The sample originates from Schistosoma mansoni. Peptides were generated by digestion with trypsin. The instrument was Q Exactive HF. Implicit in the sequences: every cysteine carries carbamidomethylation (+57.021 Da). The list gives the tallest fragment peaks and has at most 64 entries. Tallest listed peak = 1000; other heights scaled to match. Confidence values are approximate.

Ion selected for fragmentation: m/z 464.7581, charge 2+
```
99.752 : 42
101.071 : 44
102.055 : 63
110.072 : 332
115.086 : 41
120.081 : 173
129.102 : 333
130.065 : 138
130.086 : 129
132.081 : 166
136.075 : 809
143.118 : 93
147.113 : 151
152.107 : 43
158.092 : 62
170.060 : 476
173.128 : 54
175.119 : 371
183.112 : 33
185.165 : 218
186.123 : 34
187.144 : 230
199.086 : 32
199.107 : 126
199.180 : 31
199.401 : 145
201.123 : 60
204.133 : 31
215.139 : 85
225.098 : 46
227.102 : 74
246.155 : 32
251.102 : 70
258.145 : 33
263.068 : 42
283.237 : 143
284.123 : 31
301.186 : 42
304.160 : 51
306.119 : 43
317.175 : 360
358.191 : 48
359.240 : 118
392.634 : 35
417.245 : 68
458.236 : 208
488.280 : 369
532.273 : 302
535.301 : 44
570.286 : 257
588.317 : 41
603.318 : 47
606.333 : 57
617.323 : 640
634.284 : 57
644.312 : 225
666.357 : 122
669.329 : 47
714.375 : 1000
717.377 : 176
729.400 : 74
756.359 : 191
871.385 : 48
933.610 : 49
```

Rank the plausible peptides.
  LTPEEALR (confidence 0.99)

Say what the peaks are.
y1 175.119
y3 359.240
y4 488.280
y5 617.323
y6 714.375
b2 215.139
y1-17 158.092
a2 187.144
Imm-E 102.055
Probable co-eluting peptide: WGDYDSHDIER, 3+, precursor 464.86. Ions: y2 304.160, y3 417.245, y4 532.273, y5 669.329, y6 756.359, y7 871.385